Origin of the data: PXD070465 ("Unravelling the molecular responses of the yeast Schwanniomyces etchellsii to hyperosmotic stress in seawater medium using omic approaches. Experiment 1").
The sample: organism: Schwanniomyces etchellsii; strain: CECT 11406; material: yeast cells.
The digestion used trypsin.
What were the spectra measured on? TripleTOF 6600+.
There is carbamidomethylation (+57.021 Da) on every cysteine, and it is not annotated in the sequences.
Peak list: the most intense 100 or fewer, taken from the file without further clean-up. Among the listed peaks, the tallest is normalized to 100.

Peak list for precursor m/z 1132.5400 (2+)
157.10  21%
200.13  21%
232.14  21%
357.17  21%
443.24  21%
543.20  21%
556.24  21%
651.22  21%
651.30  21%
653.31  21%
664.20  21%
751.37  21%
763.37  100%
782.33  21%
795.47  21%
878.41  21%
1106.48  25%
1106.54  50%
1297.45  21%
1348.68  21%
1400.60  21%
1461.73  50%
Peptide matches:
  GTSLDSQNLEIDLDPGFTEGR (prob. 0.60)
  none of these (prob. 0.40)
Ion assignments:
| m/z | ion |
|---|---|
| 232.14 | y2 |
| 763.37 | y7 |
| 878.41 | y8 |
| 1461.73 | y13 |
| 357.17 | internal-NLE |